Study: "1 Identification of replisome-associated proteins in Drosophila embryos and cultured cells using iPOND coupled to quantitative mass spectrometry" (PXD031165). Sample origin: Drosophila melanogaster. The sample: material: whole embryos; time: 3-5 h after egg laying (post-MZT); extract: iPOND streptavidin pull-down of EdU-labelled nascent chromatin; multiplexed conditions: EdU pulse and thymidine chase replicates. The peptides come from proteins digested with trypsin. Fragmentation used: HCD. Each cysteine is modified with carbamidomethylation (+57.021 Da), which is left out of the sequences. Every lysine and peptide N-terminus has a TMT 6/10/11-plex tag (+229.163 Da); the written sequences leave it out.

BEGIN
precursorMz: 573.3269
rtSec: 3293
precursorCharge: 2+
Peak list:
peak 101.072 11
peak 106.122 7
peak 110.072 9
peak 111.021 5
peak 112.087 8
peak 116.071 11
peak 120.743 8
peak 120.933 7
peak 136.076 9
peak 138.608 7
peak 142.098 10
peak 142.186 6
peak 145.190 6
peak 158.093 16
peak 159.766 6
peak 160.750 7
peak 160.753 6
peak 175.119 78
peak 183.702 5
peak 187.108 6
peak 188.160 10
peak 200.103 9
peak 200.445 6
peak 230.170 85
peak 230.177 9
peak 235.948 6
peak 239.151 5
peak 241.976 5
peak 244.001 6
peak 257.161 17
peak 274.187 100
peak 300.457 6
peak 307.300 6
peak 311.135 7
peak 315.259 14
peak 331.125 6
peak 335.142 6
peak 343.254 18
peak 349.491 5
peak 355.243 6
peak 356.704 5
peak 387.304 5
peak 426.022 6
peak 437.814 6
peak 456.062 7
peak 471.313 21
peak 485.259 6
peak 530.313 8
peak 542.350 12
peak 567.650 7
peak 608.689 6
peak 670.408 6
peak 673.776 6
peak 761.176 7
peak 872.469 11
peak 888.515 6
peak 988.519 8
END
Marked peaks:
y1 175.119
y2 274.187
b1 343.254
b2 471.313
b3 542.350
b4 670.408
b6 872.469
y1-NH3 158.093
y2-NH3 257.161
a1 315.259
QA internal 200.103
QSD internal 331.125
immonium Q 101.072
immonium R-NH3 112.087
whole tag 230.170
Best match: IQAQSDVR [almost certain]
Modified residues: only the fixed ones; Elemental formula: C45[13C]4H85N14[15N]O16; Precursor mass error: -0.9 ppm; Intensity explained: 59%; Protein's organism: Drosophila melanogaster; Precursor neutral mass: 1144.639 Da; Order not shown by the fragments: S5-D6